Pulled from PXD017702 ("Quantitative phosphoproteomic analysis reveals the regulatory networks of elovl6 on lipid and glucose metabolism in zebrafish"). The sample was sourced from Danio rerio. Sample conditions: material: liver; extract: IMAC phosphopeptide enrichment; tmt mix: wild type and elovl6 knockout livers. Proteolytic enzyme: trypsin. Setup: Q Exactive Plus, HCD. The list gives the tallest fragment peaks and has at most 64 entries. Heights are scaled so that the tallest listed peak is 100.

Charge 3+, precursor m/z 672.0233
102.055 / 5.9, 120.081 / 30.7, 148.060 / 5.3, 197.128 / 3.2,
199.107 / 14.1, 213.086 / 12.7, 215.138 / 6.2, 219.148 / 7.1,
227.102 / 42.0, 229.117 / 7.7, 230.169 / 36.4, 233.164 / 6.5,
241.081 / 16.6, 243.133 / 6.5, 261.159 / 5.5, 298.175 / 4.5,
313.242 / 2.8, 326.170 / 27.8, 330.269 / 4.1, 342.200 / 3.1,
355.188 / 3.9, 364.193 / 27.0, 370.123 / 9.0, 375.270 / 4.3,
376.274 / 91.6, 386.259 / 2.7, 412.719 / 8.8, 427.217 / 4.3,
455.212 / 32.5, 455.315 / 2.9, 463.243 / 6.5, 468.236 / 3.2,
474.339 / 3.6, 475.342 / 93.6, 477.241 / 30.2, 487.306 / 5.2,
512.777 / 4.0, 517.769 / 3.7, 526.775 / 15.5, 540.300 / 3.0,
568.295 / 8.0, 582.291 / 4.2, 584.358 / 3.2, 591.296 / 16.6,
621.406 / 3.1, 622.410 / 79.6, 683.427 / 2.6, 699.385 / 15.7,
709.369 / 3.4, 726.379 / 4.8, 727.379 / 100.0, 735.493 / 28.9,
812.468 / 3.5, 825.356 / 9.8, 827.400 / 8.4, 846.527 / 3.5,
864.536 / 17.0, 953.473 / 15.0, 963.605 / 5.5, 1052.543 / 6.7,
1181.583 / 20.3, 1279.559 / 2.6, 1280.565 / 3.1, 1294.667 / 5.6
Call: [Acetyl]-S[Phospho]EEK[TMT6plex]PEVELFVK[TMT6plex] (0.99)
PTMs: acetylation on the N-terminus, phosphorylation on S1, a TMT 6/10/11-plex tag on K4 and a TMT 6/10/11-plex tag on K12; Elemental formula: C83[13C]8H147N16[15N]2O30P; Matched intensity: 87%; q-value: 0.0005; Source protein: Chloride intracellular channel protein (clic1, Q6NYF2); Location: 2-13; Organism: Danio rerio; Precursor neutral mass: 2013.048 Da; Stretches of unproven order: S1-K4, P5-E6
Ions assigned:
- 727.379: b4-H3PO4
- 475.342: y2
- 376.274: y1
- 622.410: y3
- 227.102: internal PE
- 230.169: cleaved tag
- 455.212: internal PEVE
- 120.081: Imm-F
- 477.241: b6-H3PO4++
- 735.493: y4
- 326.170: internal PEV
- 364.193: b4-H3PO4++
- 1181.583: b8-H3PO4
- 864.536: y5
- 241.081: b2-H3PO4
- 591.296: b8-H3PO4++
- 526.775: b7-H3PO4++
- 953.473: b6-H3PO4
- 199.107: internal PE-CO
- 825.356: b4
- 370.123: b3-H3PO4
- 412.719: b5-H3PO4++
- 568.295: internal PEVEL
- 229.117: internal EV
- 1052.543: b7-H3PO4
- 233.164: internal LF-CO
- 243.133: internal EL
- 215.138: internal EL-CO
- 102.055: Imm-E
- 1294.667: b9-H3PO4
- 261.159: internal LF
- 963.605: y6
- 487.306: internal EK[TMT6plex]
- 846.527: y5-H2O
- 584.358: internal EK[TMT6plex]P
- 1280.565: b8 M+1
- 342.200: internal VEL
- 455.315: internal K[TMT6plex]P
- 683.427: internal K[TMT6plex]PEV
- 1279.559: b8